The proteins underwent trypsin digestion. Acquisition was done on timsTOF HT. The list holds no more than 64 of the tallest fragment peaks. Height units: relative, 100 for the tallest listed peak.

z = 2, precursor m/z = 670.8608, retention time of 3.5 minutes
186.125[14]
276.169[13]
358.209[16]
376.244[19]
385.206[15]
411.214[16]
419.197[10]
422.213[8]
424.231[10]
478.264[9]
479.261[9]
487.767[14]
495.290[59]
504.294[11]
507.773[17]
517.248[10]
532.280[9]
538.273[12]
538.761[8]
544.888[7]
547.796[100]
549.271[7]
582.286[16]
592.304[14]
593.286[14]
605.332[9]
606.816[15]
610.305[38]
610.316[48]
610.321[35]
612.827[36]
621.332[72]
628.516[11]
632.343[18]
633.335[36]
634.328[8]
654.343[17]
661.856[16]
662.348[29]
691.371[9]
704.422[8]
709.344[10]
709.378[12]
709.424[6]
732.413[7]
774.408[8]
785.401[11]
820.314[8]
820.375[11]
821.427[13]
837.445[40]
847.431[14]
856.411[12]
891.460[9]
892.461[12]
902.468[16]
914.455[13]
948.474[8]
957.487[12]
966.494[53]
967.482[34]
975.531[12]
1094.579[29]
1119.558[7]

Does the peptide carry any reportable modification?
Nope.

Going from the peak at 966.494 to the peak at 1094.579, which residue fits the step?
Subtraction gives 128.085, which matches the residue mass of lysine (K) (128.095).

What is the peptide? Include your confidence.
VFKEQVDKYGK (high)

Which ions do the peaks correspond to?
186.13,y2-H2O
276.17,internal FK
358.21,b3-NH3
478.26,y4-NH3
479.26,b8-NH3++
487.77,b8++
495.29,y4
547.80,y9++
592.30,y5-H2O
593.29,y5-NH3
610.32,y5
612.83,y10-NH3++
621.33,y10++
632.34,b5
661.86,prec-H2O++
662.35,prec-NH3++
691.37,y6-H2O
709.38,y6
837.45,y7
948.47,y8-H2O
957.49,b8-NH3
966.49,y8
1094.58,y9

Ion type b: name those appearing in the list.
b5 and b8.

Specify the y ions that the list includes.
y4, y5, y6, y7, y8, y9 and y10.